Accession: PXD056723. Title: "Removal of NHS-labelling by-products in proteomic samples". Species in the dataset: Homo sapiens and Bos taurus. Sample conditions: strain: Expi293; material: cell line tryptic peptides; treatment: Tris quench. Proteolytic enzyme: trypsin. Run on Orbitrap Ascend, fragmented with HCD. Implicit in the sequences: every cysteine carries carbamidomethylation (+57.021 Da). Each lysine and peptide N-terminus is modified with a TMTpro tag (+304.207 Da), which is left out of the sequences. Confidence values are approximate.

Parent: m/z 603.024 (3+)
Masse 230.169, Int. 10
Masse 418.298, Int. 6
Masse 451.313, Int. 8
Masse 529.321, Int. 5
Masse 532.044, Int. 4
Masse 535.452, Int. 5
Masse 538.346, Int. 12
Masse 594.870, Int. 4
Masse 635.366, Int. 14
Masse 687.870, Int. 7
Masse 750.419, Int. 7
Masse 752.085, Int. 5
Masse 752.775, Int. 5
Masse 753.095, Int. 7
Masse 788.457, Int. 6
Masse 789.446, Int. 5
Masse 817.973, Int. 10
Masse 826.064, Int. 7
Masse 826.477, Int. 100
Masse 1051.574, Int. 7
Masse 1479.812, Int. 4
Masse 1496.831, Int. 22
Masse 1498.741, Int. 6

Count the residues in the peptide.
Length: 10 residues.

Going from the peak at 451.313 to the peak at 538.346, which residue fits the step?
The interval measures 87.033 and matches serine (S), residue mass 87.032.

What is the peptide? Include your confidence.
{"LSPWIRPDSK": 0.99}

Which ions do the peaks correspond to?
451.313 (y1); 538.346 (y2); 750.419 (y4); 418.298 (b1); 788.457 (b4); 529.321 (b6^2); 635.366 (b8^2)

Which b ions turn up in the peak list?
b1, b4, b6 and b8.